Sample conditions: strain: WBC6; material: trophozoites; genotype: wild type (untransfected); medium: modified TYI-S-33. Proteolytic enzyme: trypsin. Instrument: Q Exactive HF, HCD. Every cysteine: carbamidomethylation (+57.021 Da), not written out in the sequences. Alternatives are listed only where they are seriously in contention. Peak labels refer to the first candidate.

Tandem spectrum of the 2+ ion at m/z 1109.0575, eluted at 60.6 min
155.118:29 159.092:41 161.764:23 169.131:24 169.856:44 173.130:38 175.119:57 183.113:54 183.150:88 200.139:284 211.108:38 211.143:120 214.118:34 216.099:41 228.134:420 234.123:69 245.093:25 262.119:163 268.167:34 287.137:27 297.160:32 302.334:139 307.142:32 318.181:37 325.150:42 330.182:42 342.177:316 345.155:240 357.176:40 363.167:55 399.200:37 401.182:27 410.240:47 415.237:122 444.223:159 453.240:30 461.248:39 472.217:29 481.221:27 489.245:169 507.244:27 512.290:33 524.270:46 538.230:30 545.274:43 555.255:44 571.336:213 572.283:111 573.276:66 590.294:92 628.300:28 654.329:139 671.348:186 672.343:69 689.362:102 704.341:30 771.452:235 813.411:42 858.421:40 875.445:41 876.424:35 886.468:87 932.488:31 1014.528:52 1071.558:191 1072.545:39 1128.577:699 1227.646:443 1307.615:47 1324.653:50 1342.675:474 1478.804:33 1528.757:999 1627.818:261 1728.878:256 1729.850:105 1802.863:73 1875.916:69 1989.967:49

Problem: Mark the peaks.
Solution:
| m/z | ion |
|---|---|
| 318.181 | y2+ +LW |
| 415.237 | y3+ +P |
| 571.336 | y4+ +R |
| 771.452 | y6+ +SI |
| 886.468 | y7+ +D |
| 1014.528 | y8+ +Q |
| 1071.558 | y9+ +G |
| 1128.577 | y10+ +G |
| 1227.646 | y11+ +V |
| 1342.675 | y12+ +D |
| 1528.757 | y13+ +W |
| 1627.818 | y14+ +V |
| 1728.878 | y15+ +T |
| 1989.967 | y17+ +NF |
| 228.134 | b2+ +NI |
| 342.177 | b3+ +N |
| 489.245 | b4+ +F |
| 590.294 | b5+ +T |
| 689.362 | b6+ +V |
| 875.445 | b7+ +W |
| 1802.863 | b16+ |
| 1324.653 | y12-H2O+ |
| 211.108 | b2-NH3+ |
| 325.150 | b3-NH3+ |
| 472.217 | b4-NH3+ |
| 572.283 | b5-H2O+ |
| 671.348 | b6-H2O+ |
| 672.343 | b6-NH3+ |
| 858.421 | b7-NH3+ |
| 200.139 | a2+ |
| 461.248 | a4+ |
| 183.150 | internal-PL-CO |
| 211.143 | internal-PL |
| 214.118 | internal-VGG |
| 234.123 | internal-NF-CO |
| 262.119 | internal-NF |
| 345.155 | internal-NFT-H2O |
| 363.167 | internal-NFT |
| 401.182 | internal-VWD |
| 159.092 | imm(W) |

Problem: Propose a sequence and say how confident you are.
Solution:
- NINFTVWDVGGQDSIRPLW, high, 99%

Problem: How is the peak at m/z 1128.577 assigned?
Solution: The ion y10+ accounts for m/z 1128.577: the last 10 residues (GGQDSIRPLW), charge 1+.

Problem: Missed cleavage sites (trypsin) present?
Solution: No missed sites.

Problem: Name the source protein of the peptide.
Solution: ADP-ribosylation factor (QR46_4134, A0A132NP56), residues 60 to 78.